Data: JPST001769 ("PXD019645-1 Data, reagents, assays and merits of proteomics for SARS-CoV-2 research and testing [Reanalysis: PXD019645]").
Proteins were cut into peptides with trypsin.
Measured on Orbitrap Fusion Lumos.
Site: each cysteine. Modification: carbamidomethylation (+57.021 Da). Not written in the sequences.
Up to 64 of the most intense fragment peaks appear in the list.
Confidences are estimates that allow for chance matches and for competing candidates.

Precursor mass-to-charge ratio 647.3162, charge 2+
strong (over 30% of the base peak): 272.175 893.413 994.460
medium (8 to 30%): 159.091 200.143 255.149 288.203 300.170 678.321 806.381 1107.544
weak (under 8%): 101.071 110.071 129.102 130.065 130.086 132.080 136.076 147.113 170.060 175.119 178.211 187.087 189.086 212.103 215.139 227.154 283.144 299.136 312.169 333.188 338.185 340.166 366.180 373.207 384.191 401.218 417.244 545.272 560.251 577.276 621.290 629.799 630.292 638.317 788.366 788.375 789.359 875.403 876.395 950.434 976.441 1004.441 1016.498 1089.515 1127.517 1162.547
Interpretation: WLTSQTCEIR 0.99
Modified residues: only the fixed ones
Formula: C55H88N16O18S
Error: -0.4 ppm
Matched intensity: 73%
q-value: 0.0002
Residues the ladder does not order: none
Assignments: 994.460 = y8, 272.175 = a2, 893.413 = y7, 1107.544 = y9, 159.091 = immonium W, 678.321 = y5, 806.381 = y6, 300.170 = b2, 288.203 = y2, 976.441 = y8-H2O, 175.119 = y1, 577.276 = y4, 789.359 = y6-NH3, 401.218 = b3, 876.395 = y7-NH3, 417.244 = y3, 215.139 = int(LT), 101.071 = immonium Q, 560.251 = y4-NH3, 788.375 = y6-H2O, 875.403 = y7-H2O, 189.086 = int(TS), 545.272 = y9-H2O²⁺